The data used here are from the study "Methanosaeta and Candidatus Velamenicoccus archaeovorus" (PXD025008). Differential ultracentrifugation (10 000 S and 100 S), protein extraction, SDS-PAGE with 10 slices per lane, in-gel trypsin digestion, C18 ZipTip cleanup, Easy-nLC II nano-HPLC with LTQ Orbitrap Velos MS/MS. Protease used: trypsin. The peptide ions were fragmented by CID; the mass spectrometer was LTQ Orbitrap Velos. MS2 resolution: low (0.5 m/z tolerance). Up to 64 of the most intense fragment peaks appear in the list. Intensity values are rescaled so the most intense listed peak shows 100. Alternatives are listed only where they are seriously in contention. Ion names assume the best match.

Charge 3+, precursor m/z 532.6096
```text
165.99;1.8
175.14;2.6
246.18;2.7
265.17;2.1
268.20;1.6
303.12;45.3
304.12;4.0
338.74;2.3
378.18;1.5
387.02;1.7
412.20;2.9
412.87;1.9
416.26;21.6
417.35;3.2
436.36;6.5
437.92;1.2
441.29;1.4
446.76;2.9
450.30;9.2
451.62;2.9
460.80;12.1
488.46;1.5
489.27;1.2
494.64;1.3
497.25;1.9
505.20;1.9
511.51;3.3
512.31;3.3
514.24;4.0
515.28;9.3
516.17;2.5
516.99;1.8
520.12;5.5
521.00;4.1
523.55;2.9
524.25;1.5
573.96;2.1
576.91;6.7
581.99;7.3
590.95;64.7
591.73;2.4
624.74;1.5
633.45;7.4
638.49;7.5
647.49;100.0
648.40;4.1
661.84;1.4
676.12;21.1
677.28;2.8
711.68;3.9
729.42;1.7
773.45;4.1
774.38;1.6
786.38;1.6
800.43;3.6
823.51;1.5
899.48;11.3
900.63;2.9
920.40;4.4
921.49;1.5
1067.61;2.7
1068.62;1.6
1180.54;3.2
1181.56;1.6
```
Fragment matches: 647.49 = b11(2+), 590.95 = b10(2+), 303.12 = y3, 416.26 = y4, 676.12 = b12(2+), 460.80 = b8(2+), 515.28 = a5, 638.49 = b11-H2O(2+), 576.91 = y10(2+), 920.40 = b8, 773.45 = b7, 1180.54 = b10, 417.35 = y4 iso1, 412.20 = y7(2+), 246.18 = y2, 1067.61 = b9, 175.14 = y1, 338.74 = y6(2+), 265.17 = y5(2+), 1068.62 = b9 iso1, 1181.56 = b10 iso1, 774.38 = b7 iso1, 823.51 = y7, 921.49 = b8 iso1
Ranking:
1. DGRDVTEFFLLGAR	confident
Chemical formula: C71H110N20O22
Calculated monoisotopic mass: 1594.8104 Da
Mass error: -2.1 ppm
Bonds covered: 8 of 13
Observed mass: 1594.807 Da